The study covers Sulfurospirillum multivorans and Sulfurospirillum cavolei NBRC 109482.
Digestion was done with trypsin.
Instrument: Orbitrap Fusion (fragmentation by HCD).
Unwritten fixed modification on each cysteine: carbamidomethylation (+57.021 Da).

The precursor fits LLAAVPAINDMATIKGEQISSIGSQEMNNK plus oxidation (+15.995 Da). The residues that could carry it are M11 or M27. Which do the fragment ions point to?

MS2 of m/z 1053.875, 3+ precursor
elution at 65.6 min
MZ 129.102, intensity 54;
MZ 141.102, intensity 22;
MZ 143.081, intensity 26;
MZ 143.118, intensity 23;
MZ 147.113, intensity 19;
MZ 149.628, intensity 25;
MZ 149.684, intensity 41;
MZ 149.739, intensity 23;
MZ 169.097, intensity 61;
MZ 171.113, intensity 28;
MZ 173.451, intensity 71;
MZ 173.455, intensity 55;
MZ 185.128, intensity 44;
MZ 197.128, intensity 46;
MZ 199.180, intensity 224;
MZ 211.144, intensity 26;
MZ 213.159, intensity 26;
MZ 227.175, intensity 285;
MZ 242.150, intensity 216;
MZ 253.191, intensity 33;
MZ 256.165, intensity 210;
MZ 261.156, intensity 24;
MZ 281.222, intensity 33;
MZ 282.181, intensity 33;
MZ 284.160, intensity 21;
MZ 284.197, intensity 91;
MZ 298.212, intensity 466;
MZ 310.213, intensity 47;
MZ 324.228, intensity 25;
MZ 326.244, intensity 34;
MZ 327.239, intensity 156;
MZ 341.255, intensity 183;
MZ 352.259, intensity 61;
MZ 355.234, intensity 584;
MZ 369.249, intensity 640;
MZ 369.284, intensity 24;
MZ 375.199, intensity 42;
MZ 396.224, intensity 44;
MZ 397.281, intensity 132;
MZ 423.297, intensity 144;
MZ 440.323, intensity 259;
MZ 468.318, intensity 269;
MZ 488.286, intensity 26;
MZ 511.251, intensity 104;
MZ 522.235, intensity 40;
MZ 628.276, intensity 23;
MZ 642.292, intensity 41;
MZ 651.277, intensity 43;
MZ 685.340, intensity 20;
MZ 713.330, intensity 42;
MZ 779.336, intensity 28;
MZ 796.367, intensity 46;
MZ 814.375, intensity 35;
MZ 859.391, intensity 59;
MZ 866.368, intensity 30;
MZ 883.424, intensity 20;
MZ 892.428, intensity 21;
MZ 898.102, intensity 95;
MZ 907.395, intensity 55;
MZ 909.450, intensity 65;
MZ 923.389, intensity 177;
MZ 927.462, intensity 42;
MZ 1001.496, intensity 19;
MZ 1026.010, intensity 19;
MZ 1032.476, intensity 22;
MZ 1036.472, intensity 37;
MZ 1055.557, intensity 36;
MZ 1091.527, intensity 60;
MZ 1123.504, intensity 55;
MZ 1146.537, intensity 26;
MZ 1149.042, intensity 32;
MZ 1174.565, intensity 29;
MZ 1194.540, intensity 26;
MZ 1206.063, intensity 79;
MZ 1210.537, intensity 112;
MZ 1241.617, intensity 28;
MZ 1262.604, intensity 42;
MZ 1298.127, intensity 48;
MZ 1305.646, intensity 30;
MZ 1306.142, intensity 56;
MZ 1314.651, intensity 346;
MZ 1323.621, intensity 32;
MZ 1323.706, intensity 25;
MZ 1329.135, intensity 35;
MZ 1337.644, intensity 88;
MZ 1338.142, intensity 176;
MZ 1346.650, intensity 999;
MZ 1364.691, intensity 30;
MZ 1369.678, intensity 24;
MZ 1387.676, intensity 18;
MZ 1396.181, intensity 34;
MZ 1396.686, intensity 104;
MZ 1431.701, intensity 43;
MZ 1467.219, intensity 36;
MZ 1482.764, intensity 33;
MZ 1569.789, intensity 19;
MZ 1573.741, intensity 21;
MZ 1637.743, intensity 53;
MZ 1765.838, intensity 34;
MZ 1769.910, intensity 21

Site = M27; peptide = LLAAVPAINDMATIKGEQISSIGSQEM[Oxidation]NNK. Placement on M27 fits y8 at 923.389, y10 at 1123.504 and y11 at 1210.537; placement on M11 does not.

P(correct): 0.99
Peak assignments: 1346.650 is y25++, 369.249 is b4, 355.234 is int. LAAV, 298.212 is b3, 1314.651 is y25-CH4SO++, 227.175 is b2, 468.318 is b5, 440.323 is a5, 199.180 is a2, 242.150 is int. QI, 256.165 is int. LAA, 341.255 is a4, 923.389 is y8, 1338.142 is y25-NH3++, 1210.537 is y11, 511.251 is int. PAIND, 1396.686 is y26++ M+1, 1337.644 is y25-H2O++, 1206.063 is y22++, 169.097 is int. PA, 1091.527 is y20++, 859.391 is y8-CH4SO, 1123.504 is y10, 129.102 is y1-H2O, 1637.743 is y15, 1298.127 is y24++, 197.128 is int. VP, 396.224 is int. PAIN, 185.128 is int. LA, 1431.701 is y27++, 651.277 is y5, 375.199 is y3, 1262.604 is y23++, 642.292 is int. PAINDM, 522.235 is y4, 1036.472 is y9, 1467.219 is y28++, 1396.181 is y26++, 1765.838 is y16, 282.181 is int. PAI, 1149.042 is y21++, 1323.621 is y12, 866.368 is y7, 171.113 is int. AV, 779.336 is y6, 1146.537 is y11-CH4SO, 143.081 is int. AA, 261.156 is y2, 143.118 is int. AV-CO, 141.102 is int. PA-CO, 1573.741 is y15-CH4SO, 883.424 is y16++, 147.113 is y1, 1026.010 is y19++, 1387.676 is y26-NH3++